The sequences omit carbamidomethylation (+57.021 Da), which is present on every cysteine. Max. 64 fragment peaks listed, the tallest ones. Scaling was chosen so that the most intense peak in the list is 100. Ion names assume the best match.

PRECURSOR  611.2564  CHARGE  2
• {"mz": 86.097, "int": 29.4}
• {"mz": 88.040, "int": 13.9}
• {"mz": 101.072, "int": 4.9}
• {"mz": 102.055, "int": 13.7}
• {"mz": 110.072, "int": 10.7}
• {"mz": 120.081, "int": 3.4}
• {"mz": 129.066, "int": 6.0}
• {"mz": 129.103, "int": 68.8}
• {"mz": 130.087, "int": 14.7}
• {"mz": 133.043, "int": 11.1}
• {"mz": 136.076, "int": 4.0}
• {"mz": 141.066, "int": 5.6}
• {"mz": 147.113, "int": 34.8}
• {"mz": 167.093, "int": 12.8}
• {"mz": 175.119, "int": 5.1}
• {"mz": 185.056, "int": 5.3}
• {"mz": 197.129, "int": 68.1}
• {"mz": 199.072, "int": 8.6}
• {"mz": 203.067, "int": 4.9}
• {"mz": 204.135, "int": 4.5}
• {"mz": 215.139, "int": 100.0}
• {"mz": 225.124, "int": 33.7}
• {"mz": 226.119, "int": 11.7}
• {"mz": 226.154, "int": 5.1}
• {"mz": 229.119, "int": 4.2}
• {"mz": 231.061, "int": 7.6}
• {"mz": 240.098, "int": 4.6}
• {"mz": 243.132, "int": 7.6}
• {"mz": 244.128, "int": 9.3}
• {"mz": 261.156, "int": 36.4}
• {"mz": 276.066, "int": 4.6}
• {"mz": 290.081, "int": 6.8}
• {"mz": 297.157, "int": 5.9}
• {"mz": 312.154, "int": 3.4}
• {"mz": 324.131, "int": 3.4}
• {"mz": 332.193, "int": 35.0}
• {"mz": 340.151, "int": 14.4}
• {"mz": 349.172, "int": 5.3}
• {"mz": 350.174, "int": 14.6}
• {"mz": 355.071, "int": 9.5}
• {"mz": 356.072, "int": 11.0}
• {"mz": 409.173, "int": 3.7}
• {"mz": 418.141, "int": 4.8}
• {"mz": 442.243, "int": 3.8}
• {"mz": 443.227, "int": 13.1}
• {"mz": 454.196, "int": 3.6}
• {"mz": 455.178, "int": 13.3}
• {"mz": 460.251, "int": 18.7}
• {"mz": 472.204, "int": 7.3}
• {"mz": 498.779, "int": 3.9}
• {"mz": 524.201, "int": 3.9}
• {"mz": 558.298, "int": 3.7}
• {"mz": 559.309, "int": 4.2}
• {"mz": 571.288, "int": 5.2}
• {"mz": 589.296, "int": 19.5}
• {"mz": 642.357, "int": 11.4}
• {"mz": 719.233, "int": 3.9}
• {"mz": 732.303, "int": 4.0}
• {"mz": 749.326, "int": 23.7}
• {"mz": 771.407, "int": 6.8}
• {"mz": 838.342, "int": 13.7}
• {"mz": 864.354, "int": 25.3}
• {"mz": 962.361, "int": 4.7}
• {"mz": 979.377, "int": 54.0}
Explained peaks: 147.11 = y1+ +K | 261.16 = y2+ +N | 332.19 = y3+ +A | 460.25 = y4+ +Q | 589.30 = y5+ +E | 749.33 = y6+ +C | 864.35 = y7+ +D | 979.38 = y8+ +D | 243.13 = b2+ +EL | 129.10 = y1-H2O+ | 130.09 = y1-NH3+ | 244.13 = y2-NH3+ | 442.24 = y4-H2O+ | 443.23 = y4-NH3+ | 571.29 = y5-H2O+ | 732.30 = y6-NH3+ | 962.36 = y8-NH3+ | 225.12 = b2-H2O+ | 340.15 = b3-H2O+ | 455.18 = b4-H2O+ | 102.06 = a1+ | 215.14 = a2+ | 203.07 = internal-DD-CO | 229.12 = internal-LD | 231.06 = internal-DD | 276.07 = internal-DC | 290.08 = internal-CE | 418.14 = internal-CEQ | 86.10 = L/I immonium | 88.04 = D immonium | 101.07 = Q immonium | 133.04 = C(cam) immonium
Best match: ELDDCEQANK, probability 99%
Mods: only the fixed ones
Mass error: +0.3 ppm
Cleavages seen: 8 of 9
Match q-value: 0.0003
From protein: ERO1-like protein beta (Ero1b, Q8R2E9)
Location: 126-135
Organism: Mus musculus
Order not fixed by the main ion series: E1-L2

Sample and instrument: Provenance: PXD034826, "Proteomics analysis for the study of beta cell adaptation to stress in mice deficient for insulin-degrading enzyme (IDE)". In terms of species, the sample is from Mus musculus. The sample: strain: NOD; material: pancreatic islets. Digestion protease: trypsin. Spectra from timsTOF. Processing: isotope clusters collapsed and converted to charge 1; other peaks left as measured.